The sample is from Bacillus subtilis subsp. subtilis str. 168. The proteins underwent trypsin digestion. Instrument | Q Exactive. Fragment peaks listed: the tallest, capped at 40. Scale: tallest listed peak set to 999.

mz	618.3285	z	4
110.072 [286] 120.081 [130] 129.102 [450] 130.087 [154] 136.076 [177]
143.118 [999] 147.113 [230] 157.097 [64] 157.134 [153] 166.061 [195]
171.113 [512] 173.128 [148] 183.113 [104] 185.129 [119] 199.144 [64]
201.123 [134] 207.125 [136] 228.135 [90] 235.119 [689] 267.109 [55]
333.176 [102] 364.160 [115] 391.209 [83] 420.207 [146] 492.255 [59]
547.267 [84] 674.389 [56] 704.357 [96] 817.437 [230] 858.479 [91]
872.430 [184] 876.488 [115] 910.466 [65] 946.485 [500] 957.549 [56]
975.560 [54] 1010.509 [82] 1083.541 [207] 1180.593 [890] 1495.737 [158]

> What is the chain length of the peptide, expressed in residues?
24 amino acid residues.

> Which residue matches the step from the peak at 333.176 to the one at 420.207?
Spacing 87.031 -> serine (S), residue mass 87.032.

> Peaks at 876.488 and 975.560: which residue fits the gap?
A gap of 99.072 fits valine (V), residue mass 99.068.

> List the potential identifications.
AVLPHGVTTVVTDPHEIANVSGEK
ID confidence: near certain, 99%

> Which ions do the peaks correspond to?
Imm-H 110.072
y1-H2O 129.102
y1-NH3 130.087
a2 143.118
y1 147.113
internal-GV 157.097
internal-IA-CO 157.134
b2 171.113
internal-VT-CO 173.128
internal-VT-H2O 183.113
internal-IA 185.129
internal-VV 199.144
internal-VT 201.123
internal-PH-CO 207.125
internal-PH 235.119
internal-HE 267.109
y3 333.176
internal-PHE 364.160
internal-PHGV 391.209
y4 420.207
internal-PHGVT 492.255
y7 704.357
y8 817.437
b9-H2O 858.479
b9 876.488
y9 946.485
b10-H2O 957.549
b10 975.560
y10 1083.541
y11 1180.593
y14 1495.737